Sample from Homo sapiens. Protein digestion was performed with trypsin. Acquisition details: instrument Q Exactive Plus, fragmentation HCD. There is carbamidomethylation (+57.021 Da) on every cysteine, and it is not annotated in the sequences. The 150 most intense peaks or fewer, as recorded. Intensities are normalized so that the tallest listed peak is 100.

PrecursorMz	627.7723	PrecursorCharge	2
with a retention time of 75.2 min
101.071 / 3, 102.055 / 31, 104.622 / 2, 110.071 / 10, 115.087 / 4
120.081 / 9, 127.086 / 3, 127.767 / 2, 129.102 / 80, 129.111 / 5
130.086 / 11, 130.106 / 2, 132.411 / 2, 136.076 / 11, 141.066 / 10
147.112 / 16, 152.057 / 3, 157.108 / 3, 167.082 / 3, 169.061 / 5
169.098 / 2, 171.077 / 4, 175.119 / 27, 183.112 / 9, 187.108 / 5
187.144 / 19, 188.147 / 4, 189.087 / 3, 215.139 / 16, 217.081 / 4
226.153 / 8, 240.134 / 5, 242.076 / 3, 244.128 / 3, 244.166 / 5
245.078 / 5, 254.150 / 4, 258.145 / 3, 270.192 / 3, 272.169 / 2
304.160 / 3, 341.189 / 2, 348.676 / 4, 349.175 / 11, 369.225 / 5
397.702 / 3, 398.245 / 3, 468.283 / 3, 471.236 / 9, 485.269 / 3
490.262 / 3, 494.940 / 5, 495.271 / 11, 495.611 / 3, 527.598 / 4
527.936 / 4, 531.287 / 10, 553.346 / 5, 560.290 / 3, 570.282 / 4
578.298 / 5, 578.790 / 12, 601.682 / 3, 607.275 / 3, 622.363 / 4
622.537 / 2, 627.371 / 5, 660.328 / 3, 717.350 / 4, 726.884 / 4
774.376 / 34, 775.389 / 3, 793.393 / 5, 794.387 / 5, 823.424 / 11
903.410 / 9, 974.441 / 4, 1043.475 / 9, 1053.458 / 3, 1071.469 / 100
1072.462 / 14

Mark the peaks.
175.12 (y1), 304.16 (y2), 531.29 (y4), 660.33 (y5), 717.35 (y6), 774.38 (y7), 903.41 (y8), 974.44 (y9), 157.11 (y1-18), 1043.48 (y10-98), 183.11 (b2-98), 254.15 (b3-98), 101.07 (imm. Q), 102.06 (imm. E), 129.11 (imm. R)

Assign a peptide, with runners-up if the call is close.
{"IS[Phospho]AEGGEQVER": "99%"}

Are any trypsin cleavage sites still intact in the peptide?
No missed cleavages.

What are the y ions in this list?
y1, y2, y4, y5, y6, y7, y8 and y9.

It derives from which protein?
Apolipoprotein L2 (APOL2, Q9BQE5), residues 249 to 259.